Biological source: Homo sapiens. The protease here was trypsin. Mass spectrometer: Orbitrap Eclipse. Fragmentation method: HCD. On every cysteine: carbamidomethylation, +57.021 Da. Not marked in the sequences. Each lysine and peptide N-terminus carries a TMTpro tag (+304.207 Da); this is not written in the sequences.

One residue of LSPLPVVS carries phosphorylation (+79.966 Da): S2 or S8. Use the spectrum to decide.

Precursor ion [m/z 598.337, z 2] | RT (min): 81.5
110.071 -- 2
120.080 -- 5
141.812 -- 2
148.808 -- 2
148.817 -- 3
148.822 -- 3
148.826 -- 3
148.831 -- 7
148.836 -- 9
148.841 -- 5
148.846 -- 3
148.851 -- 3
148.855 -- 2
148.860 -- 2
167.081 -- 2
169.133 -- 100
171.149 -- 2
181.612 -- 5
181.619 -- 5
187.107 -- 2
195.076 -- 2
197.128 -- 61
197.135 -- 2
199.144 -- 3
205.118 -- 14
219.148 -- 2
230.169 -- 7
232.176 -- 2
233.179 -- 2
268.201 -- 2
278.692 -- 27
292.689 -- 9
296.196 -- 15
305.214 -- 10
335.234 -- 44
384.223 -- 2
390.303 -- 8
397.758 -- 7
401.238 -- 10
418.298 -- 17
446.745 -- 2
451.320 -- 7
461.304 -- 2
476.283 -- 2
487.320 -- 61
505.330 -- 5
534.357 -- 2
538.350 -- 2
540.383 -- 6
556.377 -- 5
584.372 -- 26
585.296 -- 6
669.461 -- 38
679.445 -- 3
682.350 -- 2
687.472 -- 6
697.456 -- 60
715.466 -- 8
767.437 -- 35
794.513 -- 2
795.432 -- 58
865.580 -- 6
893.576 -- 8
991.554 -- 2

The site that agrees with y2 at 205.118, y4 at 401.238 and b4 at 795.432 is S2 and not S8. The site is S2, that is, LS(+79.97)PLPVVS.

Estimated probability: 0.99
Matched peaks:
m/z 187.107: y2-18
m/z 205.118: y2
m/z 296.196: internal PVV
m/z 305.214: intact tag
m/z 390.303: a1
m/z 401.238: y4
m/z 418.298: b1
m/z 487.320: b2-98
m/z 584.372: b3-98
m/z 585.296: b2
m/z 682.350: b3
m/z 697.456: b4-98
m/z 767.437: a4
m/z 794.513: b5-98
m/z 795.432: b4
m/z 893.576: b6-98
m/z 991.554: b6